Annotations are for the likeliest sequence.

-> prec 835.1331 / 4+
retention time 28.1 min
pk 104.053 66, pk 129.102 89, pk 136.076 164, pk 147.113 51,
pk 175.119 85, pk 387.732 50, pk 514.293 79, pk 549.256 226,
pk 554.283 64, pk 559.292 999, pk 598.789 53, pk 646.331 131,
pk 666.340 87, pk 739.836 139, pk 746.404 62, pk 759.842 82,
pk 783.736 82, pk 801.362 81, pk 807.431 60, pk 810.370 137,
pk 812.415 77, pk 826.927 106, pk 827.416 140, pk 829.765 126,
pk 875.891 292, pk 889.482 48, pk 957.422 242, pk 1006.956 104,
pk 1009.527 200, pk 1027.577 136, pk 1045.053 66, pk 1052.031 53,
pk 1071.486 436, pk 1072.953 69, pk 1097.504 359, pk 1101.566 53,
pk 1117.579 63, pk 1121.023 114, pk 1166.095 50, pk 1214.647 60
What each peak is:
* 147.113 = y1
* 1097.504 = y10
* 549.256 = y10^2
* 598.789 = y11^2
* 759.842 = b12^2
* 810.370 = b13^2
* 875.891 = b14^2
* 957.422 = b15^2
* 1006.956 = b16^2
* 1071.486 = b17^2
* 129.102 = y1-18
* 801.362 = b13-18^2
* 104.053 = Imm-M
* 136.076 = Imm-Y
Hits:
#1 RDENDRLTEPYETMYVEVPDEHANGVMK: good, 90%
Mods: none | Chemical formula: C141H217N39O51S2 | Precursor error: +0.2 ppm | Share of listed intensity explained: 43% | Backbone bonds with an ion: 8 of 27 | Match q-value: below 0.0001 | Species: Akkermansia muciniphila

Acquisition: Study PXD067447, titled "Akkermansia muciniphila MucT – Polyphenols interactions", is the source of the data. Sampled organism(s): Akkermansia muciniphila ATCC BAA-835. Experimental condition: strain: MucT (ATCC BAA-835); material: cells; medium: basal medium; treatment: vehicle control; time: 21 h. The peptides result from digestion with trypsin. MS/MS on Orbitrap Exploris 480, fragmentation by HCD.